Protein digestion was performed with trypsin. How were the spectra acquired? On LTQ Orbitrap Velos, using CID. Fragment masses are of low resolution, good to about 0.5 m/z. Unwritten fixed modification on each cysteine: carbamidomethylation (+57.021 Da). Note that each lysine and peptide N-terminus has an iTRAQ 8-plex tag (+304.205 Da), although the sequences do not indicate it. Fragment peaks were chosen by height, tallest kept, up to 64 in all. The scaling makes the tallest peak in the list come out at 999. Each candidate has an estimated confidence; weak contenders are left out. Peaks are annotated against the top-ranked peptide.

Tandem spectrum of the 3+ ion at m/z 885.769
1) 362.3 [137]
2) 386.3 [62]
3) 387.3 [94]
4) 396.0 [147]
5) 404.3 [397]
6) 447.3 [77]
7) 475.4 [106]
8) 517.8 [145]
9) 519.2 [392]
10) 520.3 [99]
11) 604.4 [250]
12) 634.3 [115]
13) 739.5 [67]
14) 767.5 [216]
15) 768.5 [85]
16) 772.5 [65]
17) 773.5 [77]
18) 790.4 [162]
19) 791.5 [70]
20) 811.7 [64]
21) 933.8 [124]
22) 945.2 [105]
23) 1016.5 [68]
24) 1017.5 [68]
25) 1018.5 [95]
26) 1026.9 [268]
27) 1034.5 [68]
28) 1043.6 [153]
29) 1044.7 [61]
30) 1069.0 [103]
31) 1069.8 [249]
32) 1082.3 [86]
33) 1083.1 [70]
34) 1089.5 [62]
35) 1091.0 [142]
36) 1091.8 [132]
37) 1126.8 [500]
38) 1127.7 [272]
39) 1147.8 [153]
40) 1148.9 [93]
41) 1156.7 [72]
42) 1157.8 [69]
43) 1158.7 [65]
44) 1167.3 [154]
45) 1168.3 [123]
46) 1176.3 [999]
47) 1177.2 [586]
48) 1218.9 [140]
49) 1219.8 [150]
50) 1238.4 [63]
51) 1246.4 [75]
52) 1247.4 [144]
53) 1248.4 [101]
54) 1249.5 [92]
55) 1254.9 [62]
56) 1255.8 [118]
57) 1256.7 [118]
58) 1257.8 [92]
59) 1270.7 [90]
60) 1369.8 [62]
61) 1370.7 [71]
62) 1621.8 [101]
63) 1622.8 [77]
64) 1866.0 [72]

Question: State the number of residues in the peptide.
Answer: Peptide length = 19 residues.

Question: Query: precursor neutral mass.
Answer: 2654.285 Da, from (m/z − 1.00728) × 3.

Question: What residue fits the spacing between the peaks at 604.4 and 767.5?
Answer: The separation is 163.1, consistent with tyrosine (Y) at residue mass 163.1.

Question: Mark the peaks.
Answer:
mz,ion
404.3,y3 +QTR
519.2,y4 +D
634.3,y5 +D
790.4,y6 +R
396.0,y6^2
1034.5,y8 +ED
517.8,y8^2
945.2,y15^2
1026.9,y16^2 +Y
1091.0,y17^2 +E
1147.8,y18^2 +L
362.3,b1 +G
475.4,b2 +L
604.4,b3 +E
767.5,b4 +Y
1043.6,b6 +LY
1156.7,b7 +L
1270.7,b8 +N
1369.8,b9 +V
1621.8,b11 +HD
811.7,b11^2
1866.0,b13 +ED
933.8,b13^2
1069.0,b15^2 +RD
1126.8,b16^2 +D
386.3,y3-H2O
387.3,y3-NH3
772.5,y6-H2O
773.5,y6-NH3
1016.5,y8-H2O
447.3,a2
739.5,a4
520.3,y4 13C
768.5,b4 13C
791.5,y6 13C
1044.7,b6 13C
1622.8,b11 13C

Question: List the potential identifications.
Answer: GLEYLYLNVHDEDRDDQTR
How sure: 99%
Not ruled out: none

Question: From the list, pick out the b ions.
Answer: b1, b2, b3, b4, b6, b7, b8, b9, b11, b13, b15 and b16.

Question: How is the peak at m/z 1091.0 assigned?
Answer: m/z 1091.0: y17^2, the last 17 residues (EYLYLNVHDEDRDDQTR), charge 2+.